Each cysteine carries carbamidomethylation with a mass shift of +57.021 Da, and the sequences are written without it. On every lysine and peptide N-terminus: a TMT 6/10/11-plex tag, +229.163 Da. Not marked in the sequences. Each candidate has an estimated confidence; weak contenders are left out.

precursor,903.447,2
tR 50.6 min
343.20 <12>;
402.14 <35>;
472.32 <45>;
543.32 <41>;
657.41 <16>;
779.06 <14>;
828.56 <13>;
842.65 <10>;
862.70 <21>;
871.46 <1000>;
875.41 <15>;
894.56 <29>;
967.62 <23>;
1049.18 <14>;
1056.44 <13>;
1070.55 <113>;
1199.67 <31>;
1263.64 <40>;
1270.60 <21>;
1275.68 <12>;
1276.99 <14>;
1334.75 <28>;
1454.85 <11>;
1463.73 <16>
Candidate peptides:
  LEAPCQQWM[Oxidation]ELR	90%
Modifications: oxidation on M9
Bonds covered: 2 of 11
Protein: 5-hydroxyisourate hydrolase (Urah, Q9CRB3)
Protein positions: 31-42
Taxon: Mus musculus
Peak annotations:
y9: 1263.64
y10: 1334.75
b2: 472.32
b3: 543.32
precursor-H2O++: 894.56

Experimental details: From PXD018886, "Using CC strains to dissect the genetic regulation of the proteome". Sample source (organism): Mus musculus. The sample: material: liver; strain: Collaborative Cross inbred strains (mixed); mixed: 10 Collaborative Cross mice of both sexes plus pooled reference channel. Digestion enzyme: trypsin. For these measurements the instrument was Orbitrap Fusion Lumos and fragmentation was done by CID. Fragment masses are of low resolution, good to about 0.5 m/z.